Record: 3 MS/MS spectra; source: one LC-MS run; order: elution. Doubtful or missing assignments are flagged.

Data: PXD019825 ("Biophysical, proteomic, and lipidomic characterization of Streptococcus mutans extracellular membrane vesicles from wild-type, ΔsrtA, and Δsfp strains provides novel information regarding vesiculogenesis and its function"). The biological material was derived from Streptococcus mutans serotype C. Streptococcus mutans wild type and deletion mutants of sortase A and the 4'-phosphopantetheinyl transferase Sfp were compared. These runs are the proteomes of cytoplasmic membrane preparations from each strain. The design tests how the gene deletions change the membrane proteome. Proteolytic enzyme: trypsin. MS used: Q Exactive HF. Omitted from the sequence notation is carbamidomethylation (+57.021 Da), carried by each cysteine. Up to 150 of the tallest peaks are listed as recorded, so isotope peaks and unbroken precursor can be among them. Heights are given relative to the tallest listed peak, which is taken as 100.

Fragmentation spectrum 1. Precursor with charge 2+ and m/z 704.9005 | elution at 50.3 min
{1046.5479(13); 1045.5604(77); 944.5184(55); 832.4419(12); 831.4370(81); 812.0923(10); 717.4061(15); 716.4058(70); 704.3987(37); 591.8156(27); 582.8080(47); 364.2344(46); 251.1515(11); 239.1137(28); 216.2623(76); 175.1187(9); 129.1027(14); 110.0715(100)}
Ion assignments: y1+ at 175.1187, y8+ at 716.4058, y9+ at 831.4370, y10+ at 944.5184, y11+ at 1045.5604, y12++ at 591.8156, b3+ at 364.2344, y12-H2O++ at 582.8080, internal-HT at 239.1137, internal-LH at 251.1515, imm(H) at 110.0715, y8+ M+1 at 717.4061, y9+ M+1 at 832.4419
Candidate: LLHTLN[Deamidated]GSGLAVGR
Reliability: very likely, 90%
Could also be: none found

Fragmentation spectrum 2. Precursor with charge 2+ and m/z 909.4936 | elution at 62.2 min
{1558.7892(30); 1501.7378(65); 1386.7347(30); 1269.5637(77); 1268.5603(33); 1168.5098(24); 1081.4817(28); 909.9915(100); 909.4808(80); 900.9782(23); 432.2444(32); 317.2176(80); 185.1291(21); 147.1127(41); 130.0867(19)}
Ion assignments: y1+ at 147.1127, y3+ at 317.2176, y4+ at 432.2444, b12+ at 1386.7347, b14+ at 1558.7892, y1-NH3+ at 130.0867, parent-NH3++ at 900.9782
Candidate: NQAYRPLLLTTDN[Deamidated]GIK
Reliability: very likely, 85%
Could also be: none found

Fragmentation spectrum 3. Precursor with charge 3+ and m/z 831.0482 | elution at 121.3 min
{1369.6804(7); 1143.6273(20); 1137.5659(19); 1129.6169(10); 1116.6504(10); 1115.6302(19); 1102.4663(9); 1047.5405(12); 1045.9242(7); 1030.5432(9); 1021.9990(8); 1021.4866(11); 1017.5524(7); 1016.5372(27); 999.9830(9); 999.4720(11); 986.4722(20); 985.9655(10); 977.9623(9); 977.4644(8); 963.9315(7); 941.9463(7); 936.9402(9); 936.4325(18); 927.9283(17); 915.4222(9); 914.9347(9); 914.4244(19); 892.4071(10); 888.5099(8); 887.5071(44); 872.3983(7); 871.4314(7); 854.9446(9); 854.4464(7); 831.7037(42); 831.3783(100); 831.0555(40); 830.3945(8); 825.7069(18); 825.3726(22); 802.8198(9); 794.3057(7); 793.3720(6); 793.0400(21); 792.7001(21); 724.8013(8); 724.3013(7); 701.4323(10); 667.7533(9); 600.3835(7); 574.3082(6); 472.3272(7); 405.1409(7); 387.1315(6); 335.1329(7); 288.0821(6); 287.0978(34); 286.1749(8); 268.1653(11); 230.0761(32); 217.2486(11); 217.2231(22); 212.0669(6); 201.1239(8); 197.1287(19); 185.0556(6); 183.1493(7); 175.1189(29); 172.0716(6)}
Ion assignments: none made
Candidate: no confident match